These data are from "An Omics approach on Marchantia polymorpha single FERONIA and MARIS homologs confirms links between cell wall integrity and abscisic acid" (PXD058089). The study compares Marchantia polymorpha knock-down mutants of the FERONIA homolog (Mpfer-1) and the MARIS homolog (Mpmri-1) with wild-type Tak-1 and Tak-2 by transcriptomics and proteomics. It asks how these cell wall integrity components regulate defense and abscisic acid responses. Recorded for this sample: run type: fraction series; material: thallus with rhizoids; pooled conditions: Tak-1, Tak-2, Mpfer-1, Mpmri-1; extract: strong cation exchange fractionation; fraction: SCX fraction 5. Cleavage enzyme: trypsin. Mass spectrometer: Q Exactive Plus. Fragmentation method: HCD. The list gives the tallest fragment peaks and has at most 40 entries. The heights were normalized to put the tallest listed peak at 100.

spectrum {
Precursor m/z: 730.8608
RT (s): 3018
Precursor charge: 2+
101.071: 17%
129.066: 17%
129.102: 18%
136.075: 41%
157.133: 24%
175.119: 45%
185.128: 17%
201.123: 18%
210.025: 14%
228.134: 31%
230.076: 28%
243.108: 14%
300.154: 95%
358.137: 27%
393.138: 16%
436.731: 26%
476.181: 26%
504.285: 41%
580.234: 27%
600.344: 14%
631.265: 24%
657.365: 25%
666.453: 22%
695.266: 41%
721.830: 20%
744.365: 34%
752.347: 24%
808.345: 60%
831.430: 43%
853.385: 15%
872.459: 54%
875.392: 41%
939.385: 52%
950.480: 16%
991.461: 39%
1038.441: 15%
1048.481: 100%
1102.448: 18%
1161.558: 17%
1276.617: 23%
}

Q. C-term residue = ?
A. Arginine, i.e. R.

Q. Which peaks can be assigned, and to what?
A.
mz,ion
157.133,a2
175.119,y1
185.128,b2
300.154,b3
600.344,y5
657.365,y6
831.430,y8
991.461,y9
1048.481,y10
1161.558,y11

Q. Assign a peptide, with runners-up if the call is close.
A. IADLGC(+57.02)SSGPNTIR (firm, 99%)
Likely interfering peptide: GANDYMLDEM(+15.99)ER [z=2] - b2 129.066, b3 243.108, b4 358.137, y4 580.234, y5 695.266, y6 808.345, y7 939.385, y8 1102.448